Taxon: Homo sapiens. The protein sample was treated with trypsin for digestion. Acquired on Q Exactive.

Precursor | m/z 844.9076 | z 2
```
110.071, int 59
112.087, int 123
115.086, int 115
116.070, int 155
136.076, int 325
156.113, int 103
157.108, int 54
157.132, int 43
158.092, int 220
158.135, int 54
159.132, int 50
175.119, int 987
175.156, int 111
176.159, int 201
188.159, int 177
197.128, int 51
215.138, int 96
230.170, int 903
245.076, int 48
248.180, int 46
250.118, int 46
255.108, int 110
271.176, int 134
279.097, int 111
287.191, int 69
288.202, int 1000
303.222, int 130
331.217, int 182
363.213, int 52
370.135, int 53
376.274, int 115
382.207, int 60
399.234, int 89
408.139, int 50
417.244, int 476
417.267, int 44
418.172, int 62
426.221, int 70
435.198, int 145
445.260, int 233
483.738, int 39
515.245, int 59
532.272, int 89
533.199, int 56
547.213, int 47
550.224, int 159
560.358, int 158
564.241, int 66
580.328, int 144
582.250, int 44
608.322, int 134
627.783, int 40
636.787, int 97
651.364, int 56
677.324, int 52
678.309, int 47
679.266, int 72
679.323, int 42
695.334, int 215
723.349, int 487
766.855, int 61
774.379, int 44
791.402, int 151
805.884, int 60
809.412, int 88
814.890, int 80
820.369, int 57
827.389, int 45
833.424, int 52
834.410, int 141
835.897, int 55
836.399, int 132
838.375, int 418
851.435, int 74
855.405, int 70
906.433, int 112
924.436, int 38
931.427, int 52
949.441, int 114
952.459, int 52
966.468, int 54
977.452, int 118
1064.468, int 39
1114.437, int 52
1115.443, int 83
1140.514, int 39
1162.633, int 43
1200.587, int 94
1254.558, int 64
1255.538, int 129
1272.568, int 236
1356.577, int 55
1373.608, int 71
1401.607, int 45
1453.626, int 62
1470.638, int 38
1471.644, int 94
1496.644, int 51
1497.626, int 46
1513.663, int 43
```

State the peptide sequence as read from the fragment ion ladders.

The precursor at m/z 844.9076, charge 2+, has a neutral mass of 1687.801 Da.

y ions read from the C-terminal end; the starting point is water plus a proton (19.018):
y1 175.119: +156.101 = R
y2 288.202: +113.083 = L/I
y3 417.244: +129.042 = E
y4 532.272: +115.028 = D
y5 695.334: +163.062 = Y
y6 851.435: +156.101 = R
y7 966.468: +115.033 = D
Mass difference, last y ion to MH+: 722.34 = unidentified residues

b fragments, read from the N-terminus, starting with one proton (1.007):
b1 331.217: +330.210 = T with the terminal +229.16
b2 445.260: +114.043 = N
b3 608.322: +163.062 = Y
b4 723.349: +115.027 = tentatively D
b5 838.375: +115.026 = D
b(n) 1272.568: +434.193 = unidentified residues
b(n) 1401.607: +129.039 = E
MH+ - H2O - last b ion: 269.19 = tentatively L/I + R, order unknown

Together the steps give [TMT6plex]-TNY{115.027}DRYDELR, with each open stretch written as its mass. Mass does not tell L from I, so L stands for either.

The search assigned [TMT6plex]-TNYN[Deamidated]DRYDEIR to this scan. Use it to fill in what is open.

- N[Deamidated]: calculated 115.027, observed 115.027
The whole peptide comes to 1687.800 Da, against 1687.801 measured.

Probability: 99%
Identified fragments: imm(R-NH3) = 112.087; imm(Y) = 136.076; y1-H2O = 157.108; y1-NH3 = 158.092; y1 = 175.119; tag ion = 230.170; internal DE = 245.076; y2-NH3 = 271.176; internal YN[Deamidated] = 279.097; y2 = 288.202; a1 = 303.222; b1 = 331.217; y3-H2O = 399.234; internal YDE = 408.139; y3 = 417.244; a2 = 417.267; y6++ = 426.221; internal DRY = 435.198; b2 = 445.260; y7++ = 483.738; y4-NH3 = 515.245; y4 = 532.272; internal YN[Deamidated]DR = 550.224; internal RYDE = 564.241; a3 = 580.328; b3 = 608.322; b8-H2O++ = 627.783; b8++ = 636.787; y5-H2O = 677.324; y5-NH3 = 678.309; y5 = 695.334; b4 = 723.349; b5-H2O = 820.369; y6-H2O = 833.424; y6-NH3 = 834.410; precursor-H2O++ = 835.897; precursor-NH3++ = 836.399; b5 = 838.375; y6 = 851.435; y7-NH3 = 949.441; y7 = 966.468; b6-NH3 = 977.452; y8-NH3 = 1064.468; b7-NH3 = 1140.514; b8-H2O = 1254.558; b8-NH3 = 1255.538; b8 = 1272.568; a9 = 1373.608; b9 = 1401.607